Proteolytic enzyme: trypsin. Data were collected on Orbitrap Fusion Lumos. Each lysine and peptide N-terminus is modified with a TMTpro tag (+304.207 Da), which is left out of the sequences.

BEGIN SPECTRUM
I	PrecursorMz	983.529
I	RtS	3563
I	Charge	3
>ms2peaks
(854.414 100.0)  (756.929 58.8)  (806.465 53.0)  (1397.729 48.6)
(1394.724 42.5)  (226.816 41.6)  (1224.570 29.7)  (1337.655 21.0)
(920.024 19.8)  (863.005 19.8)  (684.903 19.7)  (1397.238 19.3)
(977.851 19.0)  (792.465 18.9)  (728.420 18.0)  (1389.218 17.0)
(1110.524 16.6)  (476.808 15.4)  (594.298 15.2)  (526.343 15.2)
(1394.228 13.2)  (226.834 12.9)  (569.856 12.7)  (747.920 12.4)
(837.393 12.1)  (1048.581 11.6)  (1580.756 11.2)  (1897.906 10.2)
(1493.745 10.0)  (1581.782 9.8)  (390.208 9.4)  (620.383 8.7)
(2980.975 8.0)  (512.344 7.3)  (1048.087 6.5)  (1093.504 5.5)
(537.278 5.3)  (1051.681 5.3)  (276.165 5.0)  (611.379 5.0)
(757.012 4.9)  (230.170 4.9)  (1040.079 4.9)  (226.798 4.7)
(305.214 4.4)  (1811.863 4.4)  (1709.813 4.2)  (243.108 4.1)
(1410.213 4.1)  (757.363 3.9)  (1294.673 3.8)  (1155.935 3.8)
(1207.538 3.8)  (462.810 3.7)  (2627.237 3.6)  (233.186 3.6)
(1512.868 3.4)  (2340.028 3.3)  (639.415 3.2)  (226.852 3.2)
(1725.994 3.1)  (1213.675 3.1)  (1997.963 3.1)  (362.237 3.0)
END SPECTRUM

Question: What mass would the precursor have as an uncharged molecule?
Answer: Taking the proton mass 1.00728 off the m/z and then multiplying by 3 gives 2947.565 Da.

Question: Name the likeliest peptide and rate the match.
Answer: GKGTVSTESGVLNQQPYGFNTR - almost certain

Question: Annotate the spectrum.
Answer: 243.108 is internal-NQ; 276.165 is y2; 305.214 is whole tag; 362.237 is b1; 390.208 is y3; 476.808 is b4++; 526.343 is b5++; 537.278 is y4; 569.856 is b6++; 594.298 is y5; 611.379 is b7-H2O++; 620.383 is b7++; 684.903 is b8++; 728.420 is b9++; 747.920 is b10-H2O++; 756.929 is b10++; 757.363 is y6; 806.465 is b11++; 837.393 is y7-NH3; 854.414 is y7; 863.005 is b12++; 920.024 is b13++; 977.851 is precursor-NH3+++; 1048.087 is b15++; 1048.581 is b15++ iso1; 1051.681 is b5; 1093.504 is y9-NH3; 1110.524 is y9; 1207.538 is y10-NH3; 1224.570 is y10; 1337.655 is y11; 1493.745 is y13; 1512.868 is b10; 1580.756 is y14; 1709.813 is y15; 1897.906 is y17

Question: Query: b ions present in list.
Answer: b1, b4, b5, b6, b7, b8, b9, b10, b11, b12, b13 and b15.